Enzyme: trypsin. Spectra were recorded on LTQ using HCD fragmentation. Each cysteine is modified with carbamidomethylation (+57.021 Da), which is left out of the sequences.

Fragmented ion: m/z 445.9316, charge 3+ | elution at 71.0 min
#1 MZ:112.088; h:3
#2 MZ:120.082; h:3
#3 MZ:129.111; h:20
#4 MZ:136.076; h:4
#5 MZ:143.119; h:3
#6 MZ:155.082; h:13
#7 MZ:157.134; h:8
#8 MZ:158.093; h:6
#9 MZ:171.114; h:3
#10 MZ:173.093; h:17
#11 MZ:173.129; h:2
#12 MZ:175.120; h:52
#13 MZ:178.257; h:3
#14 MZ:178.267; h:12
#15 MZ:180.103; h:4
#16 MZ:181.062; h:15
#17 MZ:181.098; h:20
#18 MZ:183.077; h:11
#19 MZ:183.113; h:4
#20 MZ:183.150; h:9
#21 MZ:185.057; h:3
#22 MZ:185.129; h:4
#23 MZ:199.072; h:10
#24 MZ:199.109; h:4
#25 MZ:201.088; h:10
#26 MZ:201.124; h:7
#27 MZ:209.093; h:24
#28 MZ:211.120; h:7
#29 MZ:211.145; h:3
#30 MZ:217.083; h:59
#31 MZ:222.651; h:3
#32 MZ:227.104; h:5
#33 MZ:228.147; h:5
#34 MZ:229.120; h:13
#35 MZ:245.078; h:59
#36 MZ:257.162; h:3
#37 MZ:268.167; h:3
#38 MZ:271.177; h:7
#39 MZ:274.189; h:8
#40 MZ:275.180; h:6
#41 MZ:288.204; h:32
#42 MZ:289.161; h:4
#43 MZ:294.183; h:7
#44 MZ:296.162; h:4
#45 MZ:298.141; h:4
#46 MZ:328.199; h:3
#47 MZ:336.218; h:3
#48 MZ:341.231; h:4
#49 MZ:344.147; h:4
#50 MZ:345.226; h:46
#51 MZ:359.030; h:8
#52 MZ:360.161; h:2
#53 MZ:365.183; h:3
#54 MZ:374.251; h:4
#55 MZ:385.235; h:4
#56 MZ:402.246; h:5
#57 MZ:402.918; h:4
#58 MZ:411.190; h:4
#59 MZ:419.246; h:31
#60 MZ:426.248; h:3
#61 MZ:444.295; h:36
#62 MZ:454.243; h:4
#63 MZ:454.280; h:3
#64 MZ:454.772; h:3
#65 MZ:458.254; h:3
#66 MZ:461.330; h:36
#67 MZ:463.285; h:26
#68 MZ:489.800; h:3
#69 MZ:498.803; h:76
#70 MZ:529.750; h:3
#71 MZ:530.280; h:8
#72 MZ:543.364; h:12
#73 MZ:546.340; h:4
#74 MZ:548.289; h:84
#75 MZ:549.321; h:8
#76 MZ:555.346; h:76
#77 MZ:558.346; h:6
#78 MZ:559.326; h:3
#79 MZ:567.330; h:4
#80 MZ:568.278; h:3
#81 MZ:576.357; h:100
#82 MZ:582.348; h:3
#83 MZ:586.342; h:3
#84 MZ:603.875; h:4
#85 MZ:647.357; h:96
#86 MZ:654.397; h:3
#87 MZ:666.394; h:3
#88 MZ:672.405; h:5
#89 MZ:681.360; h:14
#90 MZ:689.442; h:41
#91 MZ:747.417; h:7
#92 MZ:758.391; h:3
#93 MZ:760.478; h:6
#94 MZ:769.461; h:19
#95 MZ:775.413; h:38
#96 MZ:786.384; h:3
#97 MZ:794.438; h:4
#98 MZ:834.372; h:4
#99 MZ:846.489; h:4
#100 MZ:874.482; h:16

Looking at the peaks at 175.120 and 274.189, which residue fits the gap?
Measured gap 99.069 versus residue mass 99.068: a match to valine (V).

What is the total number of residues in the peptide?
It contains 12 residues.

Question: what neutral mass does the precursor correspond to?
Subtract 1.00728 from the m/z and multiply the result by 3: 1334.773 Da.

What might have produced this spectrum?
#1 EPLARPEVVAVR: very high

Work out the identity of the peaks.
175.120 [y1]; 274.189 [y2]; 345.226 [y3]; 444.295 [y4]; 222.651 [y4++]; 543.364 [y5]; 672.405 [y6]; 769.461 [y7]; 385.235 [y7++]; 463.285 [y8++]; 498.803 [y9++]; 555.346 [y10++]; 603.875 [y11++]; 402.918 [y11+++]; 227.104 [b2]; 567.330 [b5]; 158.093 [y1-NH3]; 257.162 [y2-NH3]; 328.199 [y3-NH3]; 654.397 [y6-H2O]; 454.280 [y8-H2O++]; 454.772 [y8-NH3++]; 489.800 [y9-H2O++]; 546.340 [y10-H2O++]; 209.093 [b2-H2O]; 549.321 [b5-H2O]; 647.357 [b6-NH3]; 775.413 [b7-H2O]; 874.482 [b8-H2O]; 199.109 [a2]; 143.119 [int VA-CO]; 157.134 [int LA-CO]; 171.114 [int VA]; 183.150 [int PL-CO]; 185.129 [int LA]; 201.124 [int EV-CO]; 211.145 [int PL]; 228.147 [int AR]; 229.120 [int EV]; 341.231 [int LAR]; 454.243 [int ARPE]; 112.088 [imm(R-NH3)]